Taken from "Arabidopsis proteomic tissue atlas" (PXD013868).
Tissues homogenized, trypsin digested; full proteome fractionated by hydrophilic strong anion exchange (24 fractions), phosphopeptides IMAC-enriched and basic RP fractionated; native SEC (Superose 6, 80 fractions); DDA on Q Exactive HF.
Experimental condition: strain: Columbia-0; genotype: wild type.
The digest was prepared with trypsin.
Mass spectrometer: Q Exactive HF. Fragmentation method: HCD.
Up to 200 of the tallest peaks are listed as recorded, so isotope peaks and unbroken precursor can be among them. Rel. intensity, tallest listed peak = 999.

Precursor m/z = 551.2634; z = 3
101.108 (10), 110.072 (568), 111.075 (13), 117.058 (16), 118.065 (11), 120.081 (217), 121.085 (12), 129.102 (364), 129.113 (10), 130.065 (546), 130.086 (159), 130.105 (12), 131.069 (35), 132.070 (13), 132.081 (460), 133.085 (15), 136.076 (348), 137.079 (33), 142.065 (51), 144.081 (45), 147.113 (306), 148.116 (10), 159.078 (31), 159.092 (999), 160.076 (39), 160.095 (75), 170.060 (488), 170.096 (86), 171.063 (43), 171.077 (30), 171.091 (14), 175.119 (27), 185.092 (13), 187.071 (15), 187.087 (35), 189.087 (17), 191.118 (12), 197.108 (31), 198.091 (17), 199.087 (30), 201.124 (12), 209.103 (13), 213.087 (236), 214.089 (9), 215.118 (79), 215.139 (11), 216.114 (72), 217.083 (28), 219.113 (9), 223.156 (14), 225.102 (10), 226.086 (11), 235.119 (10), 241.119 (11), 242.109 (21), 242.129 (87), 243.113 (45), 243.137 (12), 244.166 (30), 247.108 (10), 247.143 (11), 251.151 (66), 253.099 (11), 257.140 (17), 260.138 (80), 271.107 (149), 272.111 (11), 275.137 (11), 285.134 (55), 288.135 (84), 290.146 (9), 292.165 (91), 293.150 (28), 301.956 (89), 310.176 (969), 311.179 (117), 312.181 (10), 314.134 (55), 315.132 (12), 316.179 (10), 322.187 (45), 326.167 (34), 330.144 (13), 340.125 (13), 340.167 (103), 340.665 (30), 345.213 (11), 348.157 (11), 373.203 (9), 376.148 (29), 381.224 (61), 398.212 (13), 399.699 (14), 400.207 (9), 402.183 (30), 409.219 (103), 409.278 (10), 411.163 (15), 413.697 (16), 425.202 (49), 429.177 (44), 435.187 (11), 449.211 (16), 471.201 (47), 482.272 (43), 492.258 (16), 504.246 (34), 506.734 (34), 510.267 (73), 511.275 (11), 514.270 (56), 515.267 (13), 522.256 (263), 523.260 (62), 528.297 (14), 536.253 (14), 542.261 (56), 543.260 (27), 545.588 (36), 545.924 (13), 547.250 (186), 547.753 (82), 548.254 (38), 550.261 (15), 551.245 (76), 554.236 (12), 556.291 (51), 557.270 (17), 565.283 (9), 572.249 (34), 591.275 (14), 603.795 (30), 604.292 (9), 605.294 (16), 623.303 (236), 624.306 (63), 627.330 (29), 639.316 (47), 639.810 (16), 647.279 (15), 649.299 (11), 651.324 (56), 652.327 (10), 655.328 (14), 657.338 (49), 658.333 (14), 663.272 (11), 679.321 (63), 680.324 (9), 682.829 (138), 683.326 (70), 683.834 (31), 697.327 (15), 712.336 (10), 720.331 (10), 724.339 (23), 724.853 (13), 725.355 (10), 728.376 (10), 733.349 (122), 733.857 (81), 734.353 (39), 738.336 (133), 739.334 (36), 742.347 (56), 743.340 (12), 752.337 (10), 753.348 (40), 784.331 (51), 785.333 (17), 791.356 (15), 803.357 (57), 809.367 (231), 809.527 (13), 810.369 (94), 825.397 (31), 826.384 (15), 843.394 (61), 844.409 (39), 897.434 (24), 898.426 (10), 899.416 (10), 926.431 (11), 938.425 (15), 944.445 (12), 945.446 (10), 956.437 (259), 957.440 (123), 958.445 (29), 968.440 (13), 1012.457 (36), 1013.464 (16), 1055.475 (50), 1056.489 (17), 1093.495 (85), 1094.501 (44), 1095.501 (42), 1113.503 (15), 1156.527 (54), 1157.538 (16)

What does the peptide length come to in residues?
The peptide has 14 residues.

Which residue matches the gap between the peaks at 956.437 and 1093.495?
Gap 137.058: histidine (H), residue mass 137.059.

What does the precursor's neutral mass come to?
It comes to 1650.768 Da, via (m/z − 1.00728) × 3.

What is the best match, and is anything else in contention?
{"WTSALHFADTPDYK": "99%"}

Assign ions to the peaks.
y1 = 147.113, y2 = 310.176, y3 = 425.202, y4 = 522.256, y5 = 623.303, y6 = 738.336, y7 = 809.367, y8 = 956.437, y9 = 1093.495, y9^2+ = 547.250, y10^2+ = 603.795, y11^2+ = 639.316, y12^2+ = 682.829, y13^2+ = 733.349, b2 = 288.135, y1-18 = 129.102, y1-17 = 130.086, y2-18 = 292.165, y2-17 = 293.150, y4-18 = 504.246, y5-18 = 605.294, y7-18 = 791.356, y8-18 = 938.425, y13-18^2+ = 724.339, b7-18 = 825.397, a2 = 260.138, precursor-17^3+ = 545.588, internal-SA = 159.078, internal-TS-18 = 171.077, internal-PD-28 = 185.092, internal-AD = 187.071, internal-TS = 189.087, internal-FA-28 = 191.118, internal-PD = 213.087, internal-DT = 217.083, internal-FA = 219.113, internal-LH-28 = 223.156, internal-LH = 251.151, internal-HF-28 = 257.140, internal-HF = 285.134, internal-DTP = 314.134, internal-ALH = 322.187, internal-PDY = 376.148, internal-SALH = 409.219, internal-FADT = 435.187, internal-HFAD = 471.201, K immonium = 101.108, H immonium = 110.072, F immonium = 120.081, Y immonium = 136.076, W immonium = 159.092, H immonium isotope = 111.075, F immonium isotope = 121.085, Y immonium isotope = 137.079, y1 isotope = 148.116, W immonium isotope = 160.095, internal-PD isotope = 214.089, y2 isotope = 311.179, y2 2nd isotope = 312.181, y4 isotope = 523.260, precursor-17^3+ isotope = 545.924, y9^2+ isotope = 547.753, y9^2+ 2nd isotope = 548.254, y10^2+ isotope = 604.292, y5 isotope = 624.306, y12^2+ isotope = 683.326, y12^2+ 2nd isotope = 683.834, y13^2+ isotope = 733.857, y13^2+ 2nd isotope = 734.353, y6 isotope = 739.334, y7 isotope = 810.369, y8 isotope = 957.440, y8 2nd isotope = 958.445, y9 isotope = 1094.501, y9 2nd isotope = 1095.501

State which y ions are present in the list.
y1, y2, y3, y4, y5, y6, y7, y8, y9, y10, y11, y12 and y13.

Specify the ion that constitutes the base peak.
The peak at m/z 159.092 comes from W immonium, that is, the immonium ion of tryptophan.

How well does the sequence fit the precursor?
The calculated m/z comes out at 551.2632, for an error of +0.3 ppm.